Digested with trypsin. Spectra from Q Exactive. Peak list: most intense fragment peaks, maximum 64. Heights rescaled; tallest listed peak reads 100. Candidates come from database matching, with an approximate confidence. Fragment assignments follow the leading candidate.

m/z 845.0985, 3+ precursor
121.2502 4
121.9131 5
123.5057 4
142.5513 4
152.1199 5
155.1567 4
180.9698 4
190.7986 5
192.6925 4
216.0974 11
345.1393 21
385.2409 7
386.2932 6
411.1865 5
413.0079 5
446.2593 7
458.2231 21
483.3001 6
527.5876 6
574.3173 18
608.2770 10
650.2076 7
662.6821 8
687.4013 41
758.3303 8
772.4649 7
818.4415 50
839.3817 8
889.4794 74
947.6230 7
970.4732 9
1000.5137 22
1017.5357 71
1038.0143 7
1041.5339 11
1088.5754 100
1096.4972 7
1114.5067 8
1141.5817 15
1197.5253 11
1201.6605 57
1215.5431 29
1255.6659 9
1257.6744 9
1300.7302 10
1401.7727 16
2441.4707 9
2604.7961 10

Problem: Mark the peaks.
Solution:
y4 446.2593
y5 +Q 574.3173
y6 +I 687.4013
y7 +M 818.4415
y8 +A 889.4794
y9 +Q 1017.5357
y10 +A 1088.5754
y11 +L 1201.6605
y12 +V 1300.7302
y13 +T 1401.7727
b2 +TN 216.0974
b3 +E 345.1393
b4 +I 458.2231
b8 758.3303
y9-NH3 1000.5137
b12-H2O 1114.5067
b13-H2O 1215.5431
ATVL internal 385.2409

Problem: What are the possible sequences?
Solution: TNEIAGDGTTTATVLAQAMIQEGLK
Match confidence: almost certain, 99%